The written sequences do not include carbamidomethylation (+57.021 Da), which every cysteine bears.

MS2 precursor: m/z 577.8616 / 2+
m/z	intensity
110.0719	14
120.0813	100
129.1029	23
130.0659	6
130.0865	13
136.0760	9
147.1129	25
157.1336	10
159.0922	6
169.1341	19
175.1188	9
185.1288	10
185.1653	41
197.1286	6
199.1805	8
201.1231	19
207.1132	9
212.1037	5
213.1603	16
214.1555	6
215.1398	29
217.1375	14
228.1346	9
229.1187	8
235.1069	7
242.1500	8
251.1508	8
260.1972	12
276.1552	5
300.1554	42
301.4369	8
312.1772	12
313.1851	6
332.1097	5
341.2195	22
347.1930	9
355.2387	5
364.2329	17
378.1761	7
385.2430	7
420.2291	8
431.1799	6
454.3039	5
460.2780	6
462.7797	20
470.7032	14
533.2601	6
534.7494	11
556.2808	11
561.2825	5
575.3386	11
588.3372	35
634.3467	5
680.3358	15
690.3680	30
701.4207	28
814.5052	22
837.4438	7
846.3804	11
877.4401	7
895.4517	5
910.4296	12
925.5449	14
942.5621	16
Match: LVQLLGALAEK
Match probability: 0.99
Mods: none; Formula: C53H95N13O15; Monoisotopic mass: 1153.7071 Da; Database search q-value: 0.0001; Protein match: Phosphatidylinositol 4-phosphate 3-kinase C2 domain-containing subunit alpha (pik3c2a, A0AC58HWU1); Species: Danio rerio; Neutral mass: 1153.709 Da
Peak identities: 147.1129: y1; 276.1552: y2; 347.1930: y3; 460.2780: y4; 588.3372: y6; 701.4207: y7; 814.5052: y8; 942.5621: y9; 213.1603: b2; 341.2195: b3; 454.3039: b4; 129.1029: y1-H2O; 130.0865: y1-NH3; 925.5449: y9-NH3; 462.7797: y9-H2O^2; 185.1653: a2; 242.1500: internal LGA; 313.1851: internal GALA

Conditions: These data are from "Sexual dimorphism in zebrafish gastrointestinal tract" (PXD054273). This one is from Danio rerio. Conditions of this sample: material: gastrointestinal tract. Digest: trypsin. MS/MS on Q Exactive HF, fragmentation by HCD.